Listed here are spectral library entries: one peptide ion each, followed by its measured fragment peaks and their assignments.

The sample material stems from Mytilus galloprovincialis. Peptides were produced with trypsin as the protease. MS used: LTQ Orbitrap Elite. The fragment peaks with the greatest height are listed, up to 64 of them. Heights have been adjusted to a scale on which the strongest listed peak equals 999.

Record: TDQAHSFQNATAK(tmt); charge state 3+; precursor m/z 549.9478
101.070	202	imm. Q
110.071	420	imm. H
115.087	39	?
120.081	132	imm. F
132.142	44	?
136.076	111	?
145.097	99	?
155.082	53	?
171.077	106	?
175.119	219	?
186.153	44	?
189.087	132	a2
207.113	59	?
209.103	88	?
217.082	104	b2
225.098	72	?
230.171	589	tag ion
247.197	150	?
251.247	704	?
252.098	58	?
255.261	600	?
261.269	853	?
289.162	65	?
296.135	61	int(AHS)
315.177	70	?
344.213	186	?
345.141	55	b3
375.273	42	?
376.276	709	y1
416.178	39	b4
424.194	63	int(QAHS)
444.224	71	?
447.313	999	y2
458.293	54	?
525.242	101	a5
539.224	39	?
553.234	159	b5
567.250	43	?
569.325	80	?
571.261	59	?
601.388	71	y4-H2O
619.397	144	y4
622.258	148	b6-H2O
629.380	50	?
640.269	251	b6
683.367	65	?
715.431	50	y5-H2O
733.442	71	y5
741.327	45	?
759.342	49	a7
769.328	145	b7-H2O
782.345	71	?
787.338	109	b7
795.391	40	?
804.362	86	?
852.423	70	?
869.378	42	?
876.467	65	?
911.363	54	?
915.397	113	b8
940.461	51	?
941.469	130	?
944.512	46	?
1029.440	45	b9
Confidence: 99%